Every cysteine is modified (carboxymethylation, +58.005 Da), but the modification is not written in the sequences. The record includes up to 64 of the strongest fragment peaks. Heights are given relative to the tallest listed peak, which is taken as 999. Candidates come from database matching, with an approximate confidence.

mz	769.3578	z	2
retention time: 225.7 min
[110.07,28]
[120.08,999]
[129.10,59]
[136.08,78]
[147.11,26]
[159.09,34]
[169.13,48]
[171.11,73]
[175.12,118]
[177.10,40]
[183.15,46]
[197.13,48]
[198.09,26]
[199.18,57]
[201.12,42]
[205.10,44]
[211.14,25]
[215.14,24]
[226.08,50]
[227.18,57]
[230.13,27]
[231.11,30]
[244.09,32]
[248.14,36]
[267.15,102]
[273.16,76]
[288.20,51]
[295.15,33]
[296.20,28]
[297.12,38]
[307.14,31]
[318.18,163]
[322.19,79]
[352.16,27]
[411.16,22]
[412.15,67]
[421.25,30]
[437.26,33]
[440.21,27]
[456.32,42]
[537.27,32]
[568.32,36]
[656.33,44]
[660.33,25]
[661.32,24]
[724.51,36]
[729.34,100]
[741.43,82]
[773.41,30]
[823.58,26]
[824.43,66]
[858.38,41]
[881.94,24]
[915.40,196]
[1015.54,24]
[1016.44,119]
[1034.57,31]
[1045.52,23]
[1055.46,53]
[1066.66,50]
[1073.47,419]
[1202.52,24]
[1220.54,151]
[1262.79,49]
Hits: {"LGFFGTGECFVFR": 0.99}
PTMs: only the fixed ones
Molecular formula: C73H100N16O19S
Theoretical neutral mass: 1536.7071 Da
Bond coverage: 10 of 12
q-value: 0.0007
Order taken from the database: L1-G2, G5-T6
Identified fragments:
[110.07,28] = n/a
[120.08,999] = immonium F
[129.10,59] = n/a
[136.08,78] = n/a
[147.11,26] = n/a
[159.09,34] = n/a
[169.13,48] = n/a
[171.11,73] = b2
[175.12,118] = y1
[177.10,40] = internal-GF-CO
[183.15,46] = n/a
[197.13,48] = n/a
[198.09,26] = n/a
[199.18,57] = n/a
[201.12,42] = n/a
[205.10,44] = internal-GF
[211.14,25] = n/a
[215.14,24] = n/a
[226.08,50] = n/a
[227.18,57] = n/a
[230.13,27] = n/a
[231.11,30] = n/a
[244.09,32] = n/a
[248.14,36] = n/a
[267.15,102] = internal-FF-CO
[273.16,76] = n/a
[288.20,51] = n/a
[295.15,33] = internal-FF
[296.20,28] = n/a
[297.12,38] = n/a
[307.14,31] = n/a
[318.18,163] = b3
[322.19,79] = y2
[352.16,27] = internal-GFF
[411.16,22] = n/a
[412.15,67] = n/a
[421.25,30] = y3
[437.26,33] = n/a
[440.21,27] = n/a
[456.32,42] = n/a
[537.27,32] = n/a
[568.32,36] = y4
[656.33,44] = n/a
[660.33,25] = n/a
[661.32,24] = n/a
[724.51,36] = n/a
[729.34,100] = y5
[741.43,82] = n/a
[773.41,30] = n/a
[823.58,26] = n/a
[824.43,66] = n/a
[858.38,41] = y6
[881.94,24] = n/a
[915.40,196] = y7
[1015.54,24] = n/a
[1016.44,119] = n/a
[1034.57,31] = n/a
[1045.52,23] = n/a
[1055.46,53] = y9-H2O
[1066.66,50] = n/a
[1073.47,419] = y9
[1202.52,24] = y10-H2O
[1220.54,151] = y10
[1262.79,49] = n/a

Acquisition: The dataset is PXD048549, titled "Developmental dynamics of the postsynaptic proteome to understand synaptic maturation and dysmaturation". The study covers Callithrix jacchus and Mus musculus. Cleavage enzyme: trypsin. Fragmentation was carried out by HCD, with Q Exactive HF-X as the instrument.